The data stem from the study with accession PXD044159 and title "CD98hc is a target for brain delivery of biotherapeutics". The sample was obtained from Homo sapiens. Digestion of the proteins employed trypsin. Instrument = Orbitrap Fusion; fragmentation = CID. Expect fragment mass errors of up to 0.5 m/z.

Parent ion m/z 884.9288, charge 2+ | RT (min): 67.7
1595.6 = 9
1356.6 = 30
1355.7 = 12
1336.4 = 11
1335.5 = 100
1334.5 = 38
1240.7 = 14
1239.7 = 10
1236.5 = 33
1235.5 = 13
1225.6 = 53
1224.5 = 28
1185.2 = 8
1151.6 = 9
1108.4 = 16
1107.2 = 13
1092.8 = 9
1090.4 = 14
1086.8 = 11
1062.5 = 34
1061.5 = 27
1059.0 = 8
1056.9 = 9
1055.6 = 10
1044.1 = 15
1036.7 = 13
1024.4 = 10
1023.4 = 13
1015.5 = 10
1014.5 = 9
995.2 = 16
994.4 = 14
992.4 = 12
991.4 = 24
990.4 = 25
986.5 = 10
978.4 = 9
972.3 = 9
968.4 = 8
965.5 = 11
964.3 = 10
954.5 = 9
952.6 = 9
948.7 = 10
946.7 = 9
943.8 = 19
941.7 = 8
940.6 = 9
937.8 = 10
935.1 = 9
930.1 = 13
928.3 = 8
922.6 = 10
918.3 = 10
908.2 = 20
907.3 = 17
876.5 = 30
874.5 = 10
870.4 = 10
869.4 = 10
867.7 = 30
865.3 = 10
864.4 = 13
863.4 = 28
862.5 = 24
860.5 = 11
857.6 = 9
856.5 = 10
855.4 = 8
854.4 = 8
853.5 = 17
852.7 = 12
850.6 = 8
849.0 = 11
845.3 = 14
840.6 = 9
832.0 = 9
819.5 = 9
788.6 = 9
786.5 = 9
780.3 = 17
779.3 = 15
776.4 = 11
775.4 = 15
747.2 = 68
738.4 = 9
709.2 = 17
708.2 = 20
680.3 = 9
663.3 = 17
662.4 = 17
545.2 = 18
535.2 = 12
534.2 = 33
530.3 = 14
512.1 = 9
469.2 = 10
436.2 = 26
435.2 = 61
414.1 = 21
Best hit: FEHMYAQSLQVPYR (0.99)
Mods: none; Molecular formula: C81H117N21O22S; Calculated mass: 1767.8403 Da; Mass error: +1.6 ppm; Matched intensity: 30%; Cleavages seen: 10 of 13; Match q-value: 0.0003; Precursor neutral mass: 1767.843 Da; Order not fixed by the main ion series: F1-E2, P12-R14
Ions assigned:
m/z 747.2: y12++
m/z 435.2: y3
m/z 1334.5: b11
m/z 534.2: y4
m/z 1224.5: y10
m/z 1061.5: y9
m/z 990.4: y8
m/z 862.5: y7
m/z 414.1: b3
m/z 708.2: b5
m/z 545.2: b4
m/z 907.3: b7
m/z 662.4: y5
m/z 775.4: y6
m/z 779.3: b6
m/z 994.4: b8
m/z 1090.4: b9-NH3
m/z 1235.5: b10
m/z 1355.7: y11
m/z 535.2: y4 isotope
m/z 680.3: a5